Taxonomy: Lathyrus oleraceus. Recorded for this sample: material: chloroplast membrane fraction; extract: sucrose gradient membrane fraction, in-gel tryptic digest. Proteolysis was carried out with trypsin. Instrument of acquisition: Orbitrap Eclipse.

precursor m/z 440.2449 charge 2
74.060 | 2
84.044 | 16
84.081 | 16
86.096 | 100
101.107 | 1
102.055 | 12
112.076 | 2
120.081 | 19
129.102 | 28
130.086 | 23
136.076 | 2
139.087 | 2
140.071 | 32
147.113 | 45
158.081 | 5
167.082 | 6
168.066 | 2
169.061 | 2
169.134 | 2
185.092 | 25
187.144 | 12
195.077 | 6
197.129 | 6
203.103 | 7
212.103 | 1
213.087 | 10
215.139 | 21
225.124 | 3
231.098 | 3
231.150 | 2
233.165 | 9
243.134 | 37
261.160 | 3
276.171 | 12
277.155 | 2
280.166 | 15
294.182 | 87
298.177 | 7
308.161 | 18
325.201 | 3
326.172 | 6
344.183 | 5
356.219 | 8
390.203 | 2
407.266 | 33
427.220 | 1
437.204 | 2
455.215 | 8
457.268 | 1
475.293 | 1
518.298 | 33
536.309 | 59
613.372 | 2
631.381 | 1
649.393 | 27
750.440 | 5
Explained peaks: 147.113: y1 +K, 294.182: y2 +F, 407.266: y3 +I, 536.309: y4 +E, 649.393: y5 +I, 325.201: y5++, 750.440: y6 +T, 231.098: b2 +ET, 344.183: b3 +I, 129.102: y1-H2O, 130.086: y1-NH3, 276.171: y2-H2O, 277.155: y2-NH3, 518.298: y4-H2O, 631.381: y5-H2O, 213.087: b2-H2O, 326.172: b3-H2O, 455.215: b4-H2O, 102.055: a1, 203.103: a2, 187.144: internal TI-CO, 197.129: internal TI-H2O, 215.139: internal TI, 225.124: internal IE-H2O, 233.165: internal IF-CO, 243.134: internal IE, 261.160: internal IF, 356.219: internal IEI, 390.203: internal EIF, 457.268: internal TIEI, 74.060: Imm-T, 84.044: Imm-E-H2O, 84.081: Imm-K-NH3, 86.096: Imm-L/I, 101.107: Imm-K, 120.081: Imm-F
ID: ETIEIFK
Confidence: secure, 99%
Not ruled out: n/a
Mods: none; Elemental formula: C41H66N8O13; Calculated monoisotopic mass: 878.4749 Da; Explained intensity: 83%; Bonds covered: 6 of 6; From protein: Zinc metalloprotease egy2 (KIW84_021136, A0A9D4YCN1); Protein positions: 144-150; Observed mass: 878.475 Da; Stretches of unproven order: none